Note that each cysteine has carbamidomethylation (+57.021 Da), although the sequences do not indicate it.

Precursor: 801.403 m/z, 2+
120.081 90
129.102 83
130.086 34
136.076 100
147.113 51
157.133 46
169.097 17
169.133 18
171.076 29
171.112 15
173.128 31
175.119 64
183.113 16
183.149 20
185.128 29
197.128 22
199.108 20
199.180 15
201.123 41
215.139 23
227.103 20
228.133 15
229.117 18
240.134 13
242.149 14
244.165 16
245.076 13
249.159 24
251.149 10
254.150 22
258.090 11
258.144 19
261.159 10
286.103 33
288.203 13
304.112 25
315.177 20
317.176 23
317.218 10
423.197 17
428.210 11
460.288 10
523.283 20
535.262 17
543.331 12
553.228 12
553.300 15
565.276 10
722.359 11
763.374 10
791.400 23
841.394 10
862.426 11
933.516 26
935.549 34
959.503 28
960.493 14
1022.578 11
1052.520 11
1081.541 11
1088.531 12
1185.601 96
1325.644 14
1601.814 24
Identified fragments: 171.076: b2-H2O, 175.119: y1, 286.103: b3-H2O, 304.112: b3, 535.262: y4, 763.374: y6, 959.503: y8, 1088.531: y9, 1185.601: y10
Assignment: STDIPEPVLDCLSR [0.90]
Molecular formula: C67H112N18O25S
Order not shown by the fragments: S1-D3, P7-V8, L9-D10, C11-S13

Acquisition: The biological material was derived from Schistosoma mansoni. Experimental condition: material: male posterior third (back end); time: adult, 45 days after mouse infection; sex: male. Proteins were proteolysed with trypsin.